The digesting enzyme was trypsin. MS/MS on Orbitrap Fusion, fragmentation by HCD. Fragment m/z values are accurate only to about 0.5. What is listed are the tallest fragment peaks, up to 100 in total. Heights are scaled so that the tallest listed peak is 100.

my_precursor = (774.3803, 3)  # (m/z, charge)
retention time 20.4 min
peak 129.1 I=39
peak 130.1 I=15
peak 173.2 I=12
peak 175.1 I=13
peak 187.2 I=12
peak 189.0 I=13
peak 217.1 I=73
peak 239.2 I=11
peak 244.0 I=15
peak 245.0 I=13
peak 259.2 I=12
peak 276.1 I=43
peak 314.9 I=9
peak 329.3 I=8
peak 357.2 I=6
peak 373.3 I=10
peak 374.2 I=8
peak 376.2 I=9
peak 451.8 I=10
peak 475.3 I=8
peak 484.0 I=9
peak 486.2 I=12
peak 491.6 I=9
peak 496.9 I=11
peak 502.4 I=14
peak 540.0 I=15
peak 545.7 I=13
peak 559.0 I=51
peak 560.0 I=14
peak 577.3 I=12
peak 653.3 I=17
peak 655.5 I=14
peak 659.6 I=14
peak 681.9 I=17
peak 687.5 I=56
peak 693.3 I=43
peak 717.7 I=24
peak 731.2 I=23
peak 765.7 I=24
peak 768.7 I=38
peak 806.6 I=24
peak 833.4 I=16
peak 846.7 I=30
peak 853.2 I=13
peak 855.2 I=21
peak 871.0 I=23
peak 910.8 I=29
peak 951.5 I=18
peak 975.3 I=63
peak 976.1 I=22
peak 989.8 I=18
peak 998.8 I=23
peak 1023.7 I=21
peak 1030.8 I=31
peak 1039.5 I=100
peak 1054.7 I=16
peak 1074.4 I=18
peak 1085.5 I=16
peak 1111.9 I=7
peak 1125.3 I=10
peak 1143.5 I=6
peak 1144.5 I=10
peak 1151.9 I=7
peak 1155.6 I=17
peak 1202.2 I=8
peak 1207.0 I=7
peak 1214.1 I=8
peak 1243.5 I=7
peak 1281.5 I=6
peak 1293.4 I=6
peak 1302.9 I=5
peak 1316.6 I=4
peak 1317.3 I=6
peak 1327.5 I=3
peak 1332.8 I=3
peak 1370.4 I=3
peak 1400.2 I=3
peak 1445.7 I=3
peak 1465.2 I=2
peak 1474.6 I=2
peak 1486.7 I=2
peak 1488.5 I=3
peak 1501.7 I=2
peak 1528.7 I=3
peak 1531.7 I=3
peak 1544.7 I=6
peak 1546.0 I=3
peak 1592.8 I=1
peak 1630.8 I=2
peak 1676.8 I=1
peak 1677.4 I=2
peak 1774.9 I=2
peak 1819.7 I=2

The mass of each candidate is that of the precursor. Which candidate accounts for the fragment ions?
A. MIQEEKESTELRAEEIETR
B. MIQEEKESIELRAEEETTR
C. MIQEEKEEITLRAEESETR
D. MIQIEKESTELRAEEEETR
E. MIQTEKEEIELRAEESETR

MIQEEKESTELRAEEIETR, candidate A. Count the b and y ions that match: 17 for A, 14 for B, 14 for C, 12 for D and 12 for E.

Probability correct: 0.98
Ion assignments: y1 (175.1); b3++ (187.2); a2 (217.1); y2-NH3 (259.2); y2 (276.1); b3 (373.3); b4 or y8++ (502.4); y9++ (559.0); b11++ (659.6); y17+++ (693.3); y12++ (717.7); p-H2O+++ (768.7); y15++ (910.8); y16++ or b8 (975.3); b17++ (1023.7); y17++ (1039.5); b18++ (1074.4); b12 (1474.6); b13-NH3 (1528.7); y13-H2O (1544.7); y15 (1819.7)